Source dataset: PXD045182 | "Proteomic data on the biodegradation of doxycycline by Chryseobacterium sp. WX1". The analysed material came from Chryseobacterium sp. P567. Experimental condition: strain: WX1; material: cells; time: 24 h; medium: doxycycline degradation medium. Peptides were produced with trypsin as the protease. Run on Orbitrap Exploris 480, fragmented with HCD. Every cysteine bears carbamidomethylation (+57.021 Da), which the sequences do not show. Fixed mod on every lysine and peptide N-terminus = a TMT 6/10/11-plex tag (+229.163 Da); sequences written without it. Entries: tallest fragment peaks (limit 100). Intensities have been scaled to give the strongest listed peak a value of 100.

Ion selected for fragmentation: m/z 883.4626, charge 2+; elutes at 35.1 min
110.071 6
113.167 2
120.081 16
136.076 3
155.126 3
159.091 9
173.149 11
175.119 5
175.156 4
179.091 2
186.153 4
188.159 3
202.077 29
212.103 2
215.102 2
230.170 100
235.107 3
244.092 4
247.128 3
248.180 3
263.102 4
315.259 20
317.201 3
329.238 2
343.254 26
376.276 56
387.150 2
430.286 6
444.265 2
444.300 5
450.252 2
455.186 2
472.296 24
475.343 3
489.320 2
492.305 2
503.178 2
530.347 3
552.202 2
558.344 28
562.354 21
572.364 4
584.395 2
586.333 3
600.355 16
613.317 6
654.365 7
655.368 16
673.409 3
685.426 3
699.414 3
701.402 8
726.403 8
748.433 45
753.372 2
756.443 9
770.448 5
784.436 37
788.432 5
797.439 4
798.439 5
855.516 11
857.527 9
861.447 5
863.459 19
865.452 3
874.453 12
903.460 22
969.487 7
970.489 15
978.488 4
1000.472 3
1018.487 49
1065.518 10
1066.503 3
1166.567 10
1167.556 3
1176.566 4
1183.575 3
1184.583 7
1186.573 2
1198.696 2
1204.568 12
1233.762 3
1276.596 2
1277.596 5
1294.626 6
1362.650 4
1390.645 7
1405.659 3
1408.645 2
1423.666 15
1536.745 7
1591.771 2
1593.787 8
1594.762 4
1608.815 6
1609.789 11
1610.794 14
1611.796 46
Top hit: IEQTSDDWWK
Est. probability: 99%
Modifications: only the fixed ones
Elemental formula: C75[13C]8H122N16[15N]2O24
Calculated monoisotopic mass: 1764.9088 Da
Precursor error: +1.0 ppm
Bond coverage: 9 of 9
Precursor neutral mass: 1764.911 Da
Order not shown by the fragments: none
Fragment ions: y1 +K 376.276; y2 +W 562.354; y3 +W 748.433; y4 +D 863.459; y5 +D 978.488; y6 +S 1065.518; y7 +T 1166.567; y8 +Q 1294.626; y9 +E 1423.666; b1 +I 343.254; b2 +E 472.296; b3 +Q 600.355; b4 +T 701.402; b5 +S 788.432; b6 +D 903.460; b7 +D 1018.487; b8 +W 1204.568; b9 +W 1390.645; y8-NH3 1277.596; y9-H2O 1405.659; b7-H2O 1000.472; a1 315.259; a2 444.300; a3 572.364; a4 673.409; a8 1176.566; a9 1362.650; prec-H2O++ 874.453; W immonium 159.091; cleaved tag 230.170